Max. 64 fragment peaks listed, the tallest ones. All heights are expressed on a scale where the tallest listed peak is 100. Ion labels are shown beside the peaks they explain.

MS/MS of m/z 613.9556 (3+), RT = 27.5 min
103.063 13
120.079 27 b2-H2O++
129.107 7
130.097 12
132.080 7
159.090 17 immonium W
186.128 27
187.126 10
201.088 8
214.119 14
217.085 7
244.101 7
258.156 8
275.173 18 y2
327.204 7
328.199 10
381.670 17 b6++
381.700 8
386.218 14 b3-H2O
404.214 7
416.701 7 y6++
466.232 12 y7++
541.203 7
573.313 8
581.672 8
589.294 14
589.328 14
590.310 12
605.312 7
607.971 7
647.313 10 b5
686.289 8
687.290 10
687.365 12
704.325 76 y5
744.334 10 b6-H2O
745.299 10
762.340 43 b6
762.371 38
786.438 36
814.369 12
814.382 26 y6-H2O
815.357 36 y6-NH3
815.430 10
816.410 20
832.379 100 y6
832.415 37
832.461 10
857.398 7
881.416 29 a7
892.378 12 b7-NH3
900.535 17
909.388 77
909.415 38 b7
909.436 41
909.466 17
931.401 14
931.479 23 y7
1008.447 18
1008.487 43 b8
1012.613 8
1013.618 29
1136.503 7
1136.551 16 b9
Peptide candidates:
1) KQFQDDFVQDWQQK (probable, 90%)
Theoretical neutral mass: 1838.8588 Da
Explained intensity: 46%
Backbone bonds with an ion: 6 of 13
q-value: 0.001
Protein match: Uncharacterized protein (T265_05907, A0A074ZIU5)
Residues: 31-44
Order not fixed by the main ion series: K1-D5, D10-Q12, Q13-K14

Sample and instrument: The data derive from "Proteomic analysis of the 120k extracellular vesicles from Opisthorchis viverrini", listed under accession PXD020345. The sample analysed here came from Opisthorchis viverrini. Conditions of this sample: material: 120k extracellular vesicles from adult worm excretory/secretory products; medium: RPMI 1640 with 1% glucose; extract: surface peptides (trypsin shaving). The digesting enzyme was trypsin. The mass spectrometer was TripleTOF 6600.